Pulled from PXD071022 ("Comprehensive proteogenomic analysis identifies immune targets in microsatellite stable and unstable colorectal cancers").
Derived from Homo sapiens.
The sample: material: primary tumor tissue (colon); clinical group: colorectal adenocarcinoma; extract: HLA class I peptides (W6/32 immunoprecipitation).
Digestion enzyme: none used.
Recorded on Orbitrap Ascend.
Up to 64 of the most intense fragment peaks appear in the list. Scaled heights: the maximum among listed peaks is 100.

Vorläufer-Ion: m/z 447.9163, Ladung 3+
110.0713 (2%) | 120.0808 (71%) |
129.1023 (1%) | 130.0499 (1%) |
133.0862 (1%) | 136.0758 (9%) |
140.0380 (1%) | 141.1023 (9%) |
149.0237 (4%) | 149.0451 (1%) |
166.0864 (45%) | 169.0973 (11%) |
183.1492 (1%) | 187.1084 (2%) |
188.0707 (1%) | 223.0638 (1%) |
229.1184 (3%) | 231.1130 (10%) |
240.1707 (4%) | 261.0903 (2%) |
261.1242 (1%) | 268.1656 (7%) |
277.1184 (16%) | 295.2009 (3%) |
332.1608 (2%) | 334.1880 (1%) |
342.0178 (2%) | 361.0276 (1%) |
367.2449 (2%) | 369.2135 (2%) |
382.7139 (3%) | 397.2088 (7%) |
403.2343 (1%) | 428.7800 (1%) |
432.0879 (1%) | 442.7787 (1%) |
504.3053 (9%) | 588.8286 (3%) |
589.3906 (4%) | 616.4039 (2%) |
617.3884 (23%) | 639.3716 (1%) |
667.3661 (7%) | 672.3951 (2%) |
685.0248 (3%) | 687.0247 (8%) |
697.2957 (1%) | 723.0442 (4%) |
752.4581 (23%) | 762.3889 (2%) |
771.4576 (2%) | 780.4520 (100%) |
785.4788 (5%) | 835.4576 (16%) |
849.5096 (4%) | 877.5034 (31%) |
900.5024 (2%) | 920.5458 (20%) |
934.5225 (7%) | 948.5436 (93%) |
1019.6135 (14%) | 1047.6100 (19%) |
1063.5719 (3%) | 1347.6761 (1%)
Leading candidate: LPRHIYPAVEF
Assignment confidence: almost certain
PTMs: none | Chemical formula: C65H96N16O15 | Precursor mass error: +2.2 ppm | Explained intensity: 83% | Source protein: Nuclear factor of activated T-cells, cytoplasmic 2 (NFATC2, Q13469) | Residues: 341-351 | Protein's organism: Homo sapiens | Precursor neutral mass: 1340.727 Da
Peaks accounted for:
- 166.0864: y1
- 367.2449: b3
- 504.3053: b4
- 617.3884: b5
- 780.4520: b6
- 877.5034: b7
- 948.5436: b8
- 1047.6100: b9
- 588.8286: b10^2
- 277.1184: y2-H2O
- 183.1492: a2
- 589.3906: a5
- 752.4581: a6
- 849.5096: a7
- 920.5458: a8
- 1019.6135: a9
- 141.1023: internal-PA-CO
- 169.0973: internal-PA
- 229.1184: internal-VE
- 261.1242: internal-YP
- 268.1656: internal-PAV
- 332.1608: internal-YPA
- 397.2088: internal-PAVE
- 667.3661: internal-PRHIY
- 110.0713: imm. H
- 120.0808: imm. F
- 136.0758: imm. Y